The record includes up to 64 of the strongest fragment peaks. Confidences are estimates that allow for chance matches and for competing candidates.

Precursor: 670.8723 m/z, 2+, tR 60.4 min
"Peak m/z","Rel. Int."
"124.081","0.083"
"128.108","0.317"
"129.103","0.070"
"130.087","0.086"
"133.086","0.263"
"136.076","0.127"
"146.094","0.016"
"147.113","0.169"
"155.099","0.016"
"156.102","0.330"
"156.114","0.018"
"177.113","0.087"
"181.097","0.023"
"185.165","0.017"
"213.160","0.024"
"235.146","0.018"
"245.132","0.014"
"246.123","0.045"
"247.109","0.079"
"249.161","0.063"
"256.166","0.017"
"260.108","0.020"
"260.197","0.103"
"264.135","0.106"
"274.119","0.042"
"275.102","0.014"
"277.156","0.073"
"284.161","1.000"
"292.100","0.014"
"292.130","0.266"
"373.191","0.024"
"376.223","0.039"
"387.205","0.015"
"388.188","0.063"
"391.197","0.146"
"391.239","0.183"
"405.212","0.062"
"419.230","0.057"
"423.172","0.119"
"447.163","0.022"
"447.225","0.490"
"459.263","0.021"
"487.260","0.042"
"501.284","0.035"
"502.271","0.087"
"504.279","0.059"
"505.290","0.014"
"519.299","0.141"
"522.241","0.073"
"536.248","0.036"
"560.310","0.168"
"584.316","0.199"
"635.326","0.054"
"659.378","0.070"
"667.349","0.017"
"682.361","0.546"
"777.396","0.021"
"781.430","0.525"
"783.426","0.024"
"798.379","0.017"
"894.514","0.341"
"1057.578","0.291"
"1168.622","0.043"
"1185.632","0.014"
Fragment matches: y1 147.11; y2 260.20; y3 391.24; y4 519.30; y5 682.36; y6 781.43; y7 894.51; y8 1057.58; y9 1185.63; b1 156.10; b2 284.16; b3 447.23; b4 560.31; b5 659.38; y1-H2O 129.10; y1-NH3 130.09; y4-H2O 501.28; y4-NH3 502.27; a1 128.11; a2 256.17; a3 419.23; LV-CO internal 185.17; LV internal 213.16; ML internal 245.13; YL-CO internal 249.16; QM internal 260.11; QY-CO internal 264.14; YL internal 277.16; QY internal 292.13; QML internal 373.19; YLV internal 376.22; VYQ internal 391.20; QYL internal 405.21; YQM internal 423.17; QYLV internal 504.28; VYQM internal 522.24; imm Y 136.08
Call: (ac)-IQYLVYQMLK, confident
PTMs: acetylation on the N-terminus | Formula: C64H101N13O16S | Monoisotopic mass: 1339.7210 Da | Mass error: +6.7 ppm | Matched intensity: 83% | Organism: Homo sapiens | Order not fixed by the main ion series: none

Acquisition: The origin of the sample is Homo sapiens. Cleavage enzyme: trypsin. MS/MS fragmentation: HCD.